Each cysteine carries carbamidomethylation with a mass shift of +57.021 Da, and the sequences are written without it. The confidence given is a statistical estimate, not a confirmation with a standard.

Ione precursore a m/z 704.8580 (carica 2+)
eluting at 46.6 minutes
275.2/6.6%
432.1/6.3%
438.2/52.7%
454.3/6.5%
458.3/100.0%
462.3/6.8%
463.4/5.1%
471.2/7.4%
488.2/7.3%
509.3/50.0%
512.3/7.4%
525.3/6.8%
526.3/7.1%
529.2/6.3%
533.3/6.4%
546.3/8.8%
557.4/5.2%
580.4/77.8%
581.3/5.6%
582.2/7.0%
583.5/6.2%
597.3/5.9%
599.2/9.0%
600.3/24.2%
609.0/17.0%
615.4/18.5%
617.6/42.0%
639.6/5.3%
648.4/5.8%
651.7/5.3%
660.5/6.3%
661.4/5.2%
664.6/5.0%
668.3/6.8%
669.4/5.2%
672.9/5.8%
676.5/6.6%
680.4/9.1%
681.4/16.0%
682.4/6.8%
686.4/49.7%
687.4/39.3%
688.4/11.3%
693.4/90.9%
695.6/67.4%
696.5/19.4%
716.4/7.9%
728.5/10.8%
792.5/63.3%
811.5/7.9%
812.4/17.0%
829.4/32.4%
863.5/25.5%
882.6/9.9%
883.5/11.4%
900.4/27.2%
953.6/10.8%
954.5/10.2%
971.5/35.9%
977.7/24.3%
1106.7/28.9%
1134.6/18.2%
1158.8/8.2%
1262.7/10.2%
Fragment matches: 438.2 (y3), 509.3 (y4), 580.4 (y5), 693.4 (y6), 792.5 (y7), 863.5 (y8), 977.7 (y9), 1106.7 (y10), 432.1 (b4), 546.3 (b5), 716.4 (b7), 829.4 (b8), 900.4 (b9), 971.5 (b10), 1134.6 (b11), 1262.7 (b12), 676.5 (y6-NH3), 609.0 (y11-H2O++), 529.2 (b5-NH3), 599.2 (b6-H2O), 600.3 (b6-NH3), 811.5 (b8-H2O), 812.4 (b8-NH3), 882.6 (b9-H2O), 883.5 (b9-NH3), 953.6 (b10-H2O), 695.6 (precursor-H2O++), 581.3 (y5 isotope)
Top candidate: SSQENAVIAAYQK
Match confidence: 99%
Modifications: none
Calculated mass: 1407.6994 Da
Bond coverage: 10 of 12
Protein: Uncharacterized protein YlbL (ylbL, O34470)
Precursor neutral mass: 1407.701 Da
Order not shown by the fragments: S1-Q3

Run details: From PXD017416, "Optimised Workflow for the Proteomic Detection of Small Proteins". Source organism: Bacillus subtilis subsp. subtilis str. 168. Sample details: strain: 168 trp+; material: cells; extract: trypsin digest; method: LTQ Orbitrap Elite, CID. Digestion enzyme: trypsin. Which fragmentation method? CID. Expect fragment mass errors of up to 0.5 m/z.